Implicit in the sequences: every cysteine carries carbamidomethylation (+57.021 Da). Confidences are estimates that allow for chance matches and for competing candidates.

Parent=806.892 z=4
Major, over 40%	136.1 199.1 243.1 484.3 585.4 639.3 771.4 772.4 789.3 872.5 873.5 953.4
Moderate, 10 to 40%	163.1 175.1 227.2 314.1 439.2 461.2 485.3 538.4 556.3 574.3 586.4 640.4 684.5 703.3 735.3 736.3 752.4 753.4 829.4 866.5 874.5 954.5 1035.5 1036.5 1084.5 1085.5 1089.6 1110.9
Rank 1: NQAFIEMNTEEAANTM[Oxidation]VNYYTSVTPVLR with an M+2 precursor
Confidence in the match: possible
Lower-ranked matches: NQAFIEM[Oxidation]NTEEAANTMVNYYTSVTPVLR with an M+2 precursor - unlikely
The site of the modification is ambiguous.
Neutral mass: 3223.539 Da (M+2 peak)
Marked peaks (first sequence):
- y5, 585.4
- y7, 771.4
- y8, 872.5
- y4, 484.3
- b2, 243.1
- y8 M+1, 873.5
- y7 M+1, 772.4
- immonium Y, 136.1
- b4, 461.2
- b3, 314.1
- y9, 1035.5
- b5, 574.3
- y5 M+1, 586.4
- y6, 684.5
- y9 M+1, 1036.5
- y4 M+1, 485.3
- y1, 175.1
- b5-H2O, 556.3
- b6, 703.3

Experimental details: Species sampled: Homo sapiens. Enzymatic digestion was performed using trypsin. Acquisition: HCD on Orbitrap Fusion Lumos. MS2 resolution: low (0.5 m/z tolerance).